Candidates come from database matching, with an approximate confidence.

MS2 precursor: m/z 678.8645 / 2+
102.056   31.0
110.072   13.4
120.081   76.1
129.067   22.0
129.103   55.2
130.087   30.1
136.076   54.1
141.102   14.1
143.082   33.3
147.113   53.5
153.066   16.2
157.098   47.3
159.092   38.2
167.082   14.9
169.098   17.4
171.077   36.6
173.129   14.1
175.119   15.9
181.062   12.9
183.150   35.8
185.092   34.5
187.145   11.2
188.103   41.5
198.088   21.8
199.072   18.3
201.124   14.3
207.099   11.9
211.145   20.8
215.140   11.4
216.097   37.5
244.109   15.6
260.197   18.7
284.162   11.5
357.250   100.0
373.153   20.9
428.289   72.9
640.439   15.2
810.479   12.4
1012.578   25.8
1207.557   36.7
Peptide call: NTEGWELVAPIK
Chance of being right: 99%
PTMs: none | Theoretical neutral mass: 1355.7085 Da | Source protein: Isochorismatase-like domain-containing protein (HMPREF9195_01243, A0AA87TF05) | Position in protein: 70-81 | Precursor neutral mass: 1355.714 Da | Residues the ladder does not order: N1-T2, G4-E6, L7-V8
Peak assignments: {"y_1": 147.11, "y_2": 260.20, "y_3": 357.25, "y_4": 428.29, "y_6": 640.44, "y_9": 1012.58, "b_2": 216.10, "y_1-H2O": 129.10, "y_1-NH3": 130.09, "b_2-H2O": 198.09, "b_2-NH3": 199.07, "a_2": 188.10, "EGW internal": 373.15, "imm. E": 102.06, "imm. W": 159.09}

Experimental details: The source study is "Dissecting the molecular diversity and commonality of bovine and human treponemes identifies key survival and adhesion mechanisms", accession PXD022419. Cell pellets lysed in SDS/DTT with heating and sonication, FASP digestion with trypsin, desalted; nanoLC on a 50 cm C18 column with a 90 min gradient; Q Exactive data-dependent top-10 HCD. Recorded for this sample: material: cell pellet. Digestion: trypsin. MS instrument: Q Exactive.